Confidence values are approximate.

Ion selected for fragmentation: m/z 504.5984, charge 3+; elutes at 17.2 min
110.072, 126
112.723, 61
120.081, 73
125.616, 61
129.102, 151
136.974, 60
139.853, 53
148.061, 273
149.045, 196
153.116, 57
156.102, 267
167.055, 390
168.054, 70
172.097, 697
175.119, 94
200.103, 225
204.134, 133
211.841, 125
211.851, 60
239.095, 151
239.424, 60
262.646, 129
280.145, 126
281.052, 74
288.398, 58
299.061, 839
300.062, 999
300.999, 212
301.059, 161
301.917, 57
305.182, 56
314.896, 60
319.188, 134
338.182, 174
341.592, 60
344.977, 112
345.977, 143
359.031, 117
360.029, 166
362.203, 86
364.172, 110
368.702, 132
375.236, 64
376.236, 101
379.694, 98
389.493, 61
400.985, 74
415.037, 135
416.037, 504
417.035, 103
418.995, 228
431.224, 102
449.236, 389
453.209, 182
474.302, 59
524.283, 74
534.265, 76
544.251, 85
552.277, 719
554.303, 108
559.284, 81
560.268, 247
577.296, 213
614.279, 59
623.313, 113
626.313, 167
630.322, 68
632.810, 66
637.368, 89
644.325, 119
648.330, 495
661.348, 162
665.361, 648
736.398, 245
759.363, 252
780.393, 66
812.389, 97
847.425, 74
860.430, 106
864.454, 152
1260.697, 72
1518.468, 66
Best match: K[Lactyl]HDVIAQAQSGTGK (fairly confident)
Calculated monoisotopic mass: 1510.7740 Da; Precursor error: -0.4 ppm; Explained intensity: 37%; Observed mass: 1510.773 Da; Order taken from the database: K1-H2, G13-K14
Peak identities: b4 (552.277), b5 (665.361), y7 (648.330), y5 (449.236), y8-NH3 (759.363), y6-NH3 (560.268), b6 (736.398), y6 (577.296), b3 (453.209), b2 (338.182), b7 (864.454), y1-H2O (129.102), y2 (204.134), b6^2+ (368.702), y6-H2O^2+ (280.145), H immonium (110.072), y5-H2O (431.224), y8-H2O^2+ (379.694), a5 (637.368), y4 (362.203), y6-H2O (559.284), b4-H2O (534.265), a4 (524.283), y9 (847.425), y7-H2O (630.322), y3 (305.182)

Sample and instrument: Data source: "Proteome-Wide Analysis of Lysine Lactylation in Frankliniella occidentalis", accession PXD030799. Species: Frankliniella sp. BIOUG14947-G11. Recorded for this sample: material: whole insect; extract: anti-lactyllysine immunoaffinity enrichment. The protease here was trypsin. Which instrument and fragmentation? Q Exactive HF and HCD.